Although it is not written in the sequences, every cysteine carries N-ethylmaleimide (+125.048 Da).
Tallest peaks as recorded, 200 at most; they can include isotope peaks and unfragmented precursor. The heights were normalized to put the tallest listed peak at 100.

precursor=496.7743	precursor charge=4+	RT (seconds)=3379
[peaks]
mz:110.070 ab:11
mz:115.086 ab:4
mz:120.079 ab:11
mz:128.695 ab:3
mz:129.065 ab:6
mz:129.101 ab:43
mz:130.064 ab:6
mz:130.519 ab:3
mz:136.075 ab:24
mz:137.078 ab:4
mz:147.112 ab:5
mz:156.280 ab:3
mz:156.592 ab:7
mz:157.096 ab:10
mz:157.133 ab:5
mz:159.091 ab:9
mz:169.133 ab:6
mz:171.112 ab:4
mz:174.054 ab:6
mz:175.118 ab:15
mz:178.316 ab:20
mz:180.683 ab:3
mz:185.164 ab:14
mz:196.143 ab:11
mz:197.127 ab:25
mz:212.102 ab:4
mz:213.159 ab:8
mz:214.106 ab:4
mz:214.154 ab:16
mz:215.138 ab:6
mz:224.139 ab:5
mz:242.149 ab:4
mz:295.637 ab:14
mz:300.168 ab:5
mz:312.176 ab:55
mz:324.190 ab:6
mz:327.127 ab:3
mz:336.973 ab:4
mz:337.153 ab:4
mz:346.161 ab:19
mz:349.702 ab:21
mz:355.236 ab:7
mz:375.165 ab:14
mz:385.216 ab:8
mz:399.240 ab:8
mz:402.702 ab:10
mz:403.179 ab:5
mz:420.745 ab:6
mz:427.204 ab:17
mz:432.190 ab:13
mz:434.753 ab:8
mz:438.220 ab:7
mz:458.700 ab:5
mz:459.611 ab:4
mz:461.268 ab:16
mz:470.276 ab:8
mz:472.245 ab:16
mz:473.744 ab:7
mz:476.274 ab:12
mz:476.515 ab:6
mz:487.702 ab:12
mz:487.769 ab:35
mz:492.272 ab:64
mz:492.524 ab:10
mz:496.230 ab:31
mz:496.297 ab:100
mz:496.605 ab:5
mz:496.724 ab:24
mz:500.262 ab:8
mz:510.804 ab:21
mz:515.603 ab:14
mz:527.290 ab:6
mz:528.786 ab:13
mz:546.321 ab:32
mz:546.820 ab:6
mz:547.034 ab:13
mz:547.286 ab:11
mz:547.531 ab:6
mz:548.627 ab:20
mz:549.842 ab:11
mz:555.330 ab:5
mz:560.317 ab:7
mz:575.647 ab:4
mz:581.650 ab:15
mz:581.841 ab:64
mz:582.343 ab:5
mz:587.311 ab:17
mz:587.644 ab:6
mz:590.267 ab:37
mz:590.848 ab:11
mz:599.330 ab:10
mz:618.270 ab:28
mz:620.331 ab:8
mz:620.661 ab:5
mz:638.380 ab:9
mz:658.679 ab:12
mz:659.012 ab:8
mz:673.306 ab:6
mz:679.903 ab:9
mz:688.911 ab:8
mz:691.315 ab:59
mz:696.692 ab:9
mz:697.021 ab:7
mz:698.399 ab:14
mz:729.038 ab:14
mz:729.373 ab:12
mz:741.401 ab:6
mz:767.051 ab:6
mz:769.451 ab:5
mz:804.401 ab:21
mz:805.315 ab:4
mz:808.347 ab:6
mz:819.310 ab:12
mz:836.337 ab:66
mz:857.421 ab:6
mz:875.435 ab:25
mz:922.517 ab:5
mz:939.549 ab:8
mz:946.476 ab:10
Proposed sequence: QIVVRPVM[+15.9949]VAALTYDHR
Match confidence: 0.99
Other possibilities: none found
PTMs: oxidation on M8
Formula: C88H146N26O24S
Calculated mass: 1983.0724 Da
Precursor error: -2.2 ppm
Intensity explained: 49%
Backbone bonds with an ion: 12 of 16
Protein match: dihydrolipoyllysine-residue succinyltransferase (AAT19DRAFT_12116, A0A2T0AFC5)
Residues: 401-417
Stretches of unproven order: Q1-I2, R5-M8
Marked peaks:
  175.118 y1 +R
  312.176 y2 +H
  156.592 y2++
  427.204 y3 +D
  214.106 y3++
  590.267 y4 +Y
  295.637 y4++
  691.315 y5 +T
  346.161 y5++
  804.401 y6 +L
  402.702 y6++
  875.435 y7 +A
  438.220 y7++
  946.476 y8 +A
  473.744 y8++
  515.603 y13+++
  548.627 y14+++ +V
  581.650 y15+++ +V
  242.149 b2 +QI
  939.549 b8
  470.276 b8++
  555.330 b10++ +VA
  590.848 b11++ +A
  673.306 y5-H2O
  337.153 y5-H2O++
  857.421 y7-H2O
  224.139 b2-H2O
  324.190 b3-NH3
  922.517 b8-NH3
  461.268 b8-H2O++
  510.804 b9-H2O++
  546.321 b10-H2O++
  581.841 b11-H2O++
  638.380 b12-H2O++
  688.911 b13-H2O++
  214.154 a2
  492.272 parent-H2O++++
  492.524 parent-NH3++++
  169.133 int PV-CO
  171.112 int VA
  185.164 int IV-CO
  197.127 int PV
  213.159 int IV
  215.138 int LT
  355.236 int VAAL
  500.262 int RPVM[+15.9949]
  110.070 imm(H)
  136.075 imm(Y)
  137.078 imm(Y) iso1
  546.820 b10-H2O++ iso1
  582.343 b11-H2O++ iso1

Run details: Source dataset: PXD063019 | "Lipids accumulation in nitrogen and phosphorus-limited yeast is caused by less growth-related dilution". The study's record names Yarrowia lipolytica and Rhodotorula toruloides. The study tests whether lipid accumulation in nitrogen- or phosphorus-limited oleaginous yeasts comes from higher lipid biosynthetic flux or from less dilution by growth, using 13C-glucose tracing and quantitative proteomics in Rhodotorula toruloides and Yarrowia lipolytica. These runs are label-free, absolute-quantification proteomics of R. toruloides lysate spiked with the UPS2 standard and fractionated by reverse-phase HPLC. Recorded for this sample: strain: IFO0880; material: cells; method: label-free data-dependent acquisition, Orbitrap Fusion Lumos. Proteins were subjected to digestion with trypsin. Note that fragmentation was by HCD.